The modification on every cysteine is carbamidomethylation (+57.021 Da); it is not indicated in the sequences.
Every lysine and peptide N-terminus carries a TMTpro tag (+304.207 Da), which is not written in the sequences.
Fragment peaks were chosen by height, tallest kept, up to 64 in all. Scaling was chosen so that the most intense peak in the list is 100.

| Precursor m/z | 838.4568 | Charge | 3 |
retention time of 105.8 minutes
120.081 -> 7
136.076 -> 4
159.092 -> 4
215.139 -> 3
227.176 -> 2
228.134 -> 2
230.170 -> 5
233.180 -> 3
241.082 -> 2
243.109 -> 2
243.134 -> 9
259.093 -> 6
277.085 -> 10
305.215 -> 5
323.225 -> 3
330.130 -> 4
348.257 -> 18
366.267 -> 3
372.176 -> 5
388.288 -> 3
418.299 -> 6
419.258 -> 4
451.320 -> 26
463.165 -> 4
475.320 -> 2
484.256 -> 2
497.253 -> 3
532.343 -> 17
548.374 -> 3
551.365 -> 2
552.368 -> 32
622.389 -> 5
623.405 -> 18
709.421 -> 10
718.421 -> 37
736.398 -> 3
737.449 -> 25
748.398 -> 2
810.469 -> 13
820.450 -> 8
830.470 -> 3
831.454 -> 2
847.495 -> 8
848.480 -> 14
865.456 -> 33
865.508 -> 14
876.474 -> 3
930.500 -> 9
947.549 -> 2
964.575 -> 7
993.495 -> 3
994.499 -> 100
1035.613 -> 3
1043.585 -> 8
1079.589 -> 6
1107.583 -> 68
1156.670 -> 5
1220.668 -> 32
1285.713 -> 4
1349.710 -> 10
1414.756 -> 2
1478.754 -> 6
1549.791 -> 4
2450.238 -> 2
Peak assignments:
ion	m/z
y_1+	451.320
y_2+	552.368
y_3+	623.405
y_4+	737.449
y_5+	865.508
y_6+	964.575
y_7+	1035.613
b_1+	419.258
b_2+	532.343
b_3+	718.421
b_4+	865.456
b_5+	994.499
b_6+	1107.583
b_7+	1220.668
b_8+	1349.710
b_9+	1478.754
b_10+	1549.791
y_5-H2O+	847.495
y_5-NH3+	848.480
y_6-NH3+	947.549
b_5-CH4SO+	930.500
b_6-CH4SO+	1043.585
b_7-CH4SO+	1156.670
b_8-CH4SO+	1285.713
b_9-CH4SO+	1414.756
a_6+	1079.589
int EL-CO	215.139
int LL	227.176
int VQ	228.134
int EE-H2O	241.082
int QN	243.109
int EL	243.134
int EE	259.093
int M[Oxidation]E	277.085
int EEA	330.130
int LEE	372.176
int WM[Oxidation]E	463.165
immonium W	159.092
intact tag	305.215
Likeliest peptide: NIWM[Oxidation]ELLEEAVQNATK (prob. 0.99)
Formula: C99[13C]14H183N23[15N]4O34S; Error: -0.3 ppm; Backbone bonds with an ion: 15 of 15; Organism: Rattus norvegicus; Measured neutral mass: 2512.349 Da; Order not fixed by the main ion series: none

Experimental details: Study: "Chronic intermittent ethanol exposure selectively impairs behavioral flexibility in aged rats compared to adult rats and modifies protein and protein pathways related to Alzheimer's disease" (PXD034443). The material is from Rattus norvegicus. Sample details: material: hippocampus; time: young adult (8 weeks old at start); tmt mix: ethanol gavage and water gavage rats; fraction: 10. Peptides were generated by digestion with trypsin. Instrument | Q Exactive HF.